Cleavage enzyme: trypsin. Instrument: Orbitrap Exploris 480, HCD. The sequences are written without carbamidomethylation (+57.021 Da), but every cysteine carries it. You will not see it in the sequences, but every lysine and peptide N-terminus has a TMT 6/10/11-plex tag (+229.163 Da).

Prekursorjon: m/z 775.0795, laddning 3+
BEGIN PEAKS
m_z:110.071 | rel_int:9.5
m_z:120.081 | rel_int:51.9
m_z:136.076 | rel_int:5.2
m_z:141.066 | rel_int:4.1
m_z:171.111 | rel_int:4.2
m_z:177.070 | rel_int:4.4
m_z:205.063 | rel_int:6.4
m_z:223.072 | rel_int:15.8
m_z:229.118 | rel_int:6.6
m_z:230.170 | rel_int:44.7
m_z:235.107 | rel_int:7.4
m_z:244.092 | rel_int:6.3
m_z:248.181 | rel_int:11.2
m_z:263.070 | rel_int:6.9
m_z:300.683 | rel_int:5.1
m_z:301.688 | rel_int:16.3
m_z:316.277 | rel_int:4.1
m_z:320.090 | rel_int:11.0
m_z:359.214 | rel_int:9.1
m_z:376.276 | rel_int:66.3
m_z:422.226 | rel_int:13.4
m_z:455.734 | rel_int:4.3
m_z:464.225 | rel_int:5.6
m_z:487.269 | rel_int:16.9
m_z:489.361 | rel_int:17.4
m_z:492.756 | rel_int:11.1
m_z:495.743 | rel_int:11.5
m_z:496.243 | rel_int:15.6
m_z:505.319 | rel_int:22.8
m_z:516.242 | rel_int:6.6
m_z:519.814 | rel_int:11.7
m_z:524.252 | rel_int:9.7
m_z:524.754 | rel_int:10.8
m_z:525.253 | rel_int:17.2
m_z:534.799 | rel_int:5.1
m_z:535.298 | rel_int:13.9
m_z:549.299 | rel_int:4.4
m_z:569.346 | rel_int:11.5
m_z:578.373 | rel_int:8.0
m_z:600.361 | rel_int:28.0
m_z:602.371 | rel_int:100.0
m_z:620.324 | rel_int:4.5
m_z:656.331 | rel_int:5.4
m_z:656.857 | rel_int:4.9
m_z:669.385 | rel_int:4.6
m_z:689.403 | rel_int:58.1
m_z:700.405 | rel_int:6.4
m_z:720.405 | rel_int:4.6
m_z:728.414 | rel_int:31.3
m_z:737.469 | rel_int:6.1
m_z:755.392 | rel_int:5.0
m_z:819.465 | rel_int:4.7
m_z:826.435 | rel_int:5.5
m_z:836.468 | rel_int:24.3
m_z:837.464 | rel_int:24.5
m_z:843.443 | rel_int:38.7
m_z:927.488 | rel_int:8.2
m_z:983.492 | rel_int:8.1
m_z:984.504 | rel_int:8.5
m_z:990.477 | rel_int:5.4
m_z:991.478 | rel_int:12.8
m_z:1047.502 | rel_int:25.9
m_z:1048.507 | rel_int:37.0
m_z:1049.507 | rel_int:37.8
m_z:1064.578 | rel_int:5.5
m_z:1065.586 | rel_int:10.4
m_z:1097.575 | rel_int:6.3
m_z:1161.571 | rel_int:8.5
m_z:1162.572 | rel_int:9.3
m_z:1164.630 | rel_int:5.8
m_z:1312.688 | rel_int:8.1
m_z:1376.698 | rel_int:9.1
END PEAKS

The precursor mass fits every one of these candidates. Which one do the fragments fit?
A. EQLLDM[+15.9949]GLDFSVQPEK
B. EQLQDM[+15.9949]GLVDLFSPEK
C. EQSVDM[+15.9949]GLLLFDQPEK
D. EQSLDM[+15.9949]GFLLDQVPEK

Selected: B, EQLQDM[+15.9949]GLVDLFSPEK. b and y ions that find a matching peak: 7 for A, 14 for B, 6 for C and 6 for D.

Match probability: 0.99
Assignments: 376.276 (y(1)), 505.319 (y(2)), 602.371 (y(3)), 301.688 (y(3)^2), 689.403 (y(4)), 836.468 (y(5)), 1064.578 (y(7)), 359.214 (b(1)), 487.269 (b(2)), 600.361 (b(3)), 728.414 (b(4)), 843.443 (b(5)), 990.477 (b(6)), 1047.502 (b(7)), 171.111 (int(GL)), 177.070 (int(M[+15.9949]G-28)), 205.063 (int(M[+15.9949]G)), 229.118 (int(DL)), 235.107 (int(FS)), 244.092 (int(QD)), 263.070 (int(DM[+15.9949])), 320.090 (int(DM[+15.9949]G)), 120.081 (Imm-F), 230.170 (whole tag), 837.464 (y(5) isotope)